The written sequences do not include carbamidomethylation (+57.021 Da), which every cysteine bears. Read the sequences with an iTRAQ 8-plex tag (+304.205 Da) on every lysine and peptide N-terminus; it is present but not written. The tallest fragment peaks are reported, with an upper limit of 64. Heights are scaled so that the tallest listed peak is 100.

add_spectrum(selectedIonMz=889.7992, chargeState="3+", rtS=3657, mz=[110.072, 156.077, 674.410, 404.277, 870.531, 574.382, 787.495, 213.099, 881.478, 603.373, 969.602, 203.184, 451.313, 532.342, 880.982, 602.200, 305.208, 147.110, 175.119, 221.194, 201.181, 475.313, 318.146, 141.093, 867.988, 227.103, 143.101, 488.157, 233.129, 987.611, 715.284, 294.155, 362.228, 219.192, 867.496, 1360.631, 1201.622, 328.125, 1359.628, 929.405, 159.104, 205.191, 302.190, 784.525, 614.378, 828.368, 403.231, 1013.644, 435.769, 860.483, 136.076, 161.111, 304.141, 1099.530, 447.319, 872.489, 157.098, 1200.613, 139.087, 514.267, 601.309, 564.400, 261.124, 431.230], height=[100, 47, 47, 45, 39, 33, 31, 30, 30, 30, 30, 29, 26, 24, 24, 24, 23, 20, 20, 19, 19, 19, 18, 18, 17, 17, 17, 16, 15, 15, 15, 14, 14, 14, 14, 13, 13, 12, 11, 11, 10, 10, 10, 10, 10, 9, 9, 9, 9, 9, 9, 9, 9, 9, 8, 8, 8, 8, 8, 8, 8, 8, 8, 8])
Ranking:
1. VQAALTVPSHPYGITLLNCDGH (99%)
Molecular formula: C111[13C]7H187N32[15N]O35S | Calculated mass: 2666.3793 Da | Precursor error: -1.3 ppm | Share of listed intensity explained: 52% | Bond coverage: 16 of 21 | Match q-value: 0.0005 | Peptide ends: one end was not made by the enzyme
Annotated peaks:
ion	m/z
immonium H	110.072
immonium Y	136.076
y_1	156.077
y_2	213.099
int. PY-CO	233.129
int. PY	261.124
int. PYG	318.146
y_3	328.125
b_1	404.277
int. PYGI	431.230
y_4	488.157
b_2	532.342
y_5	602.200
b_3	603.373
b_4	674.410
y_6	715.284
b_5	787.495
y_7	828.368
b_6-H2O	870.531
y_8	929.405
b_7-H2O	969.602
b_7	987.611
y_10	1099.530
y_12	1359.628
y_12 isotope	1360.631

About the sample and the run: The analysed material came from Sus scrofa domesticus. Recorded for this sample: run type: fraction series; strain: Duroc x Landrace x Large White crossbred; material: longissimus dorsi skeletal muscle; multiplexed diets: control (1.31% lysine), lysine deficiency (0.83% lysine), lysine rescue, pooled reference; fraction: 10. The proteins had been digested by trypsin. The mass spectrometer used was Orbitrap Fusion, with HCD as the fragmentation method.